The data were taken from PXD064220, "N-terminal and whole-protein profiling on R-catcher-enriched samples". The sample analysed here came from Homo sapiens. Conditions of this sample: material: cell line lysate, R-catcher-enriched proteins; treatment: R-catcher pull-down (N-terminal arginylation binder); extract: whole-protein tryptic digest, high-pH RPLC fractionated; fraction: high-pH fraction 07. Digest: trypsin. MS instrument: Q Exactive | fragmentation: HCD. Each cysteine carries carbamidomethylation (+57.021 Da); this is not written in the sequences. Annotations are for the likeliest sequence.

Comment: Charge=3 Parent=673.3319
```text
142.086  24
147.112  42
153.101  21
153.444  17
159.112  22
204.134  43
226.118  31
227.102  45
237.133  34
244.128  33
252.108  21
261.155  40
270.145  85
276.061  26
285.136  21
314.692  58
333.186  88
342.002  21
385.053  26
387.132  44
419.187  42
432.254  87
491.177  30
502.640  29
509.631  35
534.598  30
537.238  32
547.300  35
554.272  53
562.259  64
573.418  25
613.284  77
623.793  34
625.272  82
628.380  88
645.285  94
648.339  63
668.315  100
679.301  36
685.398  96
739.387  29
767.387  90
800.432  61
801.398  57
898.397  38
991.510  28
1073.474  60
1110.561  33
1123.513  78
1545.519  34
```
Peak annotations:
142.09  b1
147.11  y1
244.13  y2-NH3
261.16  y2
270.15  b2
387.13  int(PEC)
534.60  y13(3+)
537.24  b4-NH3
554.27  b4
562.26  y9(2+)
668.32  b5
739.39  a6
767.39  b6
801.40  y13(2+)
1123.51  y9
Interpretation: (fo)-LQFHNVKPECLEAYNK
Est. probability: 90%
Other contenders: -
Precursor error: +0.6 ppm; Matched intensity: 34%; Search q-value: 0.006; Protein's organism: Homo sapiens; Stretches of unproven order: P8-Y14